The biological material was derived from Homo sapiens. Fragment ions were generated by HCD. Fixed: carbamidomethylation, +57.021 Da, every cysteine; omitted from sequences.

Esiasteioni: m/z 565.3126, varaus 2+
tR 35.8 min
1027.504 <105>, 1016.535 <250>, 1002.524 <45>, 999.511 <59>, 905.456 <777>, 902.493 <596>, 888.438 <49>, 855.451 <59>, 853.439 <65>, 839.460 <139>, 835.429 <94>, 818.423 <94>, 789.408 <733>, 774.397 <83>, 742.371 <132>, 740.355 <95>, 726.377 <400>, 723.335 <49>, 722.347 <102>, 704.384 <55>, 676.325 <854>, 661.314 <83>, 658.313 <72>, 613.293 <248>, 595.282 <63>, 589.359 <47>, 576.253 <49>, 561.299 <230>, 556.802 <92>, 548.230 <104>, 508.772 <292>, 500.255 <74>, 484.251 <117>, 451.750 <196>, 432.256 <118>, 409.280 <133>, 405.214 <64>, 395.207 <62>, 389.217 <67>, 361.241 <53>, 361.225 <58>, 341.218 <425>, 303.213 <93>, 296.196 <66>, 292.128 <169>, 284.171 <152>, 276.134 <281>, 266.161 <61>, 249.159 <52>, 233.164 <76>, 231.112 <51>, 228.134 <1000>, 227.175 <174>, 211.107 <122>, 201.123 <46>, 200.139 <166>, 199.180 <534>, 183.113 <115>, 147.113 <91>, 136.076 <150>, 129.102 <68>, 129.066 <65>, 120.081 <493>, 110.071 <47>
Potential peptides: {"INLIDEERK": 0.99}
Molecular formula: C48H84N14O17
Calculated mass: 1128.6139 Da
Precursor error: -2.9 ppm
Share of listed intensity explained: 55%
Cleavages seen: 8 of 8
Protein: Thioredoxin domain-containing protein 3 (NME8, Q8N427)
Protein's organism: Homo sapiens
Precursor neutral mass: 1128.611 Da
Residues the ladder does not order: none
Explained peaks: 129.102 (y1-H2O), 147.113 (y1), 199.180 (int. LI-CO), 200.139 (a2), 211.107 (b2-NH3), 227.175 (int. LI), 228.134 (b2), 303.213 (y2), 341.218 (b3), 395.207 (y6 2+), 432.256 (y3), 451.750 (y7 2+), 500.255 (y8-NH3 2+), 508.772 (y8 2+), 556.802 (p-NH3 2+), 561.299 (y4), 658.313 (y5-H2O), 676.325 (y5), 789.408 (y6), 902.493 (y7), 999.511 (y8-NH3), 1016.535 (y8)